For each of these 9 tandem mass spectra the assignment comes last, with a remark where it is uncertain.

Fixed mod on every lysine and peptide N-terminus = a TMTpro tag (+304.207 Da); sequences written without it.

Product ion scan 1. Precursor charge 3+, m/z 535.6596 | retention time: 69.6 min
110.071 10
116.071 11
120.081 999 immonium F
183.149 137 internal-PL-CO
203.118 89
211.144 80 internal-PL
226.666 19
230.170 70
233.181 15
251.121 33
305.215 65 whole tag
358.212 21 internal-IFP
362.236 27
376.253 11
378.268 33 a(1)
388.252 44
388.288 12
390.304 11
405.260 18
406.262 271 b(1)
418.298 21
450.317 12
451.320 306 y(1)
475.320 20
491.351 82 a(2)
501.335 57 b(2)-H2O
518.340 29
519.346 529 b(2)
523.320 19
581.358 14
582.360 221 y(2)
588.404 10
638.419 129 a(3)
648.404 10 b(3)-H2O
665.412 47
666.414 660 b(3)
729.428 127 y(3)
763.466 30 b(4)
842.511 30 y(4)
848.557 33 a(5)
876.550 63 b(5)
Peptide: TIFPLFMK 99%
Formula: C66[13C]14H127N11[15N]4O16S

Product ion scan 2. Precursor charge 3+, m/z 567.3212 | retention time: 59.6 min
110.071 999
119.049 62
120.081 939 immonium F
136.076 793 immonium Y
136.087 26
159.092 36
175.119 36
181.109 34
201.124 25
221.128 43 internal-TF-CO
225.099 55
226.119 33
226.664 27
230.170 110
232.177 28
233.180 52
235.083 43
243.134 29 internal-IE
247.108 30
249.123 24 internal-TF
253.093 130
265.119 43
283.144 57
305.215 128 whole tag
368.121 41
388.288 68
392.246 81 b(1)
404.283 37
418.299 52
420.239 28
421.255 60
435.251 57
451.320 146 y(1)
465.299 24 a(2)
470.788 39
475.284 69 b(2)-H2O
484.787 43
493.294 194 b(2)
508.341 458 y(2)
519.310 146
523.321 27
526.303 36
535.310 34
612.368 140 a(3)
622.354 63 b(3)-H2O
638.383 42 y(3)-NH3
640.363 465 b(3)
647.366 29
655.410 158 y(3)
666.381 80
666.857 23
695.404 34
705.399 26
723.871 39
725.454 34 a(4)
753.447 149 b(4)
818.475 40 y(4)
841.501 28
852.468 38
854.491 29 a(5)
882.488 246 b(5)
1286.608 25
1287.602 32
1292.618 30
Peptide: STFIEYFGK 99%
Formula: C69[13C]14H124N12[15N]4O21

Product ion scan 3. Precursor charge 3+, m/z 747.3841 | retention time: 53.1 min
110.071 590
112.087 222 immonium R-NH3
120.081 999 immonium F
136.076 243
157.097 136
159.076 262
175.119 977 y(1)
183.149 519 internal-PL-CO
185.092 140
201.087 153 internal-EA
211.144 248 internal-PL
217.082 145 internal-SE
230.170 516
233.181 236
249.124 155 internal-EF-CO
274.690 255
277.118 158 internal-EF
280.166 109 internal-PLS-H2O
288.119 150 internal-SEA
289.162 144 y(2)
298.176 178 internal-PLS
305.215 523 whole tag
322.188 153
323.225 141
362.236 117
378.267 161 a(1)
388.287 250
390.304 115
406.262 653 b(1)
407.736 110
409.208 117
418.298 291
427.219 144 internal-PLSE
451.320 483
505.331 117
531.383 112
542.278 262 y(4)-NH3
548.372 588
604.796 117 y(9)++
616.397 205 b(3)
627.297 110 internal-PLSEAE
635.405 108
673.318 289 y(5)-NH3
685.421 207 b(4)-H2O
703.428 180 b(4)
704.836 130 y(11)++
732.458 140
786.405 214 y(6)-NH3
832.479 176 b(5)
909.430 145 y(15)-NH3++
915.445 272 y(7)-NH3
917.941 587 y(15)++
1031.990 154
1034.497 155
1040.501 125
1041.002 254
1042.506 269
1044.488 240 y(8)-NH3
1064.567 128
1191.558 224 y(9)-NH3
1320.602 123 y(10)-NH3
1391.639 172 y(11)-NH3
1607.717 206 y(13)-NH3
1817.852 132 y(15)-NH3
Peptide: TPLSEAEFEEIMNRNR 90%
Formula: C89[13C]7H155N25[15N]2O32S

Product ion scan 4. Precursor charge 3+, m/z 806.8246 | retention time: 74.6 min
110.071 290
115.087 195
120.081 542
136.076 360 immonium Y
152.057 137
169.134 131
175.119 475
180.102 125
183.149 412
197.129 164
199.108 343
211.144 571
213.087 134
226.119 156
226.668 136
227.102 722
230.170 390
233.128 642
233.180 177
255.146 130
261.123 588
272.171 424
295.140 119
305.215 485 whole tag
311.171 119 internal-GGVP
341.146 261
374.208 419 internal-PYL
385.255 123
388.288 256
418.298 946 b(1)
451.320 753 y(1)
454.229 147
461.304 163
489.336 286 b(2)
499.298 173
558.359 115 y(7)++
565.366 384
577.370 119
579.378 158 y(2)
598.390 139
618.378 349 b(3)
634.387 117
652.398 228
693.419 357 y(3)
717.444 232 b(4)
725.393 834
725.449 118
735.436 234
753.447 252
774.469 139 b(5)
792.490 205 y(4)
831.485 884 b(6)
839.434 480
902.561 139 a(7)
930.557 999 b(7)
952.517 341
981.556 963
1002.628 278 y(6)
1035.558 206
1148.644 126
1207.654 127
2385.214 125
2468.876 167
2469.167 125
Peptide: IAEVGGVPYLLPLVNQK 99%
Formula: C101[13C]14H190N22[15N]4O29

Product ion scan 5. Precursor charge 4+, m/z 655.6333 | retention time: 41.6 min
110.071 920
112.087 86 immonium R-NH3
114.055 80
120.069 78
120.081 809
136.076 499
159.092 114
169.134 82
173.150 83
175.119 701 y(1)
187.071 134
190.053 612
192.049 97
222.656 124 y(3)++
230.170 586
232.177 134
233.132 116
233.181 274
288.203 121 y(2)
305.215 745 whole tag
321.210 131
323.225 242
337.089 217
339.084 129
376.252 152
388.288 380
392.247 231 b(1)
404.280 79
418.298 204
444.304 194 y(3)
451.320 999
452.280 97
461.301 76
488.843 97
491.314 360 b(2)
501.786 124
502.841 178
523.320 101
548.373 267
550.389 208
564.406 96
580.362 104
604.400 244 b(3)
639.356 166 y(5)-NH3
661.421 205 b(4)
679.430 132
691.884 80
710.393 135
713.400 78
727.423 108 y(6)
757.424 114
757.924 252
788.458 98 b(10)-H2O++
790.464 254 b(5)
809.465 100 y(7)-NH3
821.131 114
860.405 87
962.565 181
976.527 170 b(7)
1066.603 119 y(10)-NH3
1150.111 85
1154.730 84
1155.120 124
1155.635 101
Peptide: SVLGEADQKGSLVAPDRLR 99%
Formula: C101[13C]14H197N29[15N]4O35

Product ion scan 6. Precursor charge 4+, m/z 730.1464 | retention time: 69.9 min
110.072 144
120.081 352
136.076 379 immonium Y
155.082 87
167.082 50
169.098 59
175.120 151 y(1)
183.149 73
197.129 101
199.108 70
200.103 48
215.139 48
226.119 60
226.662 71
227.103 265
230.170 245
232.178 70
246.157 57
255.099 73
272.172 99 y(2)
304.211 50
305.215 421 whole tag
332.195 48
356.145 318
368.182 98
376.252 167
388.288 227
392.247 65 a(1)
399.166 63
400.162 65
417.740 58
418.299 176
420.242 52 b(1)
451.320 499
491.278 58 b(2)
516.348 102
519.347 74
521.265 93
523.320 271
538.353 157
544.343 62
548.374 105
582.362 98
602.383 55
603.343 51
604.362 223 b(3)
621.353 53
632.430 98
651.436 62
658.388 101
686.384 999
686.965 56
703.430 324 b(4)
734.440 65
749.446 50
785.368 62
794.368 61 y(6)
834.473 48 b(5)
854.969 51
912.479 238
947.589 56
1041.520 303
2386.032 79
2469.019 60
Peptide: DALVMAQILKDM[Oxidation]GITEYEPR 90%
Formula: C116[13C]14H215N27[15N]4O39S2

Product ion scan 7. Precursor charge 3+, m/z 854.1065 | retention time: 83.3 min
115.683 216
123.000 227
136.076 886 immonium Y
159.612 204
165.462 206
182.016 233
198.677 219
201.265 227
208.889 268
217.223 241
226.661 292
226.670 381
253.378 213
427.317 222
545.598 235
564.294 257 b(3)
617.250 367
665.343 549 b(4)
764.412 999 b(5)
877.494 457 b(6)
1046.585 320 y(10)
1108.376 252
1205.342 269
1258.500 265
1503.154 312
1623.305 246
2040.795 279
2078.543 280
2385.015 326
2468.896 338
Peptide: SGDTVLYDMEVGSALLTLESR 90%
Formula: C104[13C]7H183N25[15N]2O39S

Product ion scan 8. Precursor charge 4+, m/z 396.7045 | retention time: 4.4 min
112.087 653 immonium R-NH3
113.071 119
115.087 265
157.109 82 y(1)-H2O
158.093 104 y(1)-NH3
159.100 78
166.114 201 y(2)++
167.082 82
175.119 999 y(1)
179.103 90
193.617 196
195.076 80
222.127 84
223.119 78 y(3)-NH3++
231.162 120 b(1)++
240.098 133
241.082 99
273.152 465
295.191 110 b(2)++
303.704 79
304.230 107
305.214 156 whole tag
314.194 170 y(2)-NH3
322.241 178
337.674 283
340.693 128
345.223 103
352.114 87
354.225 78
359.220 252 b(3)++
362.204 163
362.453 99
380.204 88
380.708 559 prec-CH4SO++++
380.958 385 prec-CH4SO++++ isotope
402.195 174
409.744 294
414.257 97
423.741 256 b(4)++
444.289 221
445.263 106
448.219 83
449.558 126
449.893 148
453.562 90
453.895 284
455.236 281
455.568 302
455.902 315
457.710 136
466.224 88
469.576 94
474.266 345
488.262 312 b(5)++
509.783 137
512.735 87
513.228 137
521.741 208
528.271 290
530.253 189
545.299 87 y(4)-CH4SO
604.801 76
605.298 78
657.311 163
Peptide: RQQEEM[Oxidation]MRR 70%; or RQQEEMM[Oxidation]RR 30%

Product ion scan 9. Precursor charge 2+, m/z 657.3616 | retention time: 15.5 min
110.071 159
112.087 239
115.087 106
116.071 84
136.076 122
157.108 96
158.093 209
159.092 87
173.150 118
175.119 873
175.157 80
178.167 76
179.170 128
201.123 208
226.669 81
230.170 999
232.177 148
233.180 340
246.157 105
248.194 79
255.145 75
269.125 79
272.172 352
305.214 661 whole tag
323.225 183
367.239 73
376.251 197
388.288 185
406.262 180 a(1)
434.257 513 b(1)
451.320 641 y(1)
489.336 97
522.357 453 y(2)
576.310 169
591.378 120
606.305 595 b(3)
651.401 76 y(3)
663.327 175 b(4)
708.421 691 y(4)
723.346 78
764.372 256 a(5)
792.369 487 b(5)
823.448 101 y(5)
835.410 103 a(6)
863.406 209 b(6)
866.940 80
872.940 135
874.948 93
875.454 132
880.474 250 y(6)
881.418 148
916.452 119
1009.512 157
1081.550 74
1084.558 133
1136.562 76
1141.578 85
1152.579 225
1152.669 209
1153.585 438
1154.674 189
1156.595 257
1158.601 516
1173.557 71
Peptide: EGDGEAK 99%
Formula: C43[13C]14H94N10[15N]4O20

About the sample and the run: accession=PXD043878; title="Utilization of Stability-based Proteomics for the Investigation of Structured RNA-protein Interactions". The material is from Homo sapiens. Sample conditions: strain: LNCaP; material: nuclear lysate. Peptides were generated by digestion with trypsin. Fragmentation by HCD; spectra measured on Orbitrap Exploris 480.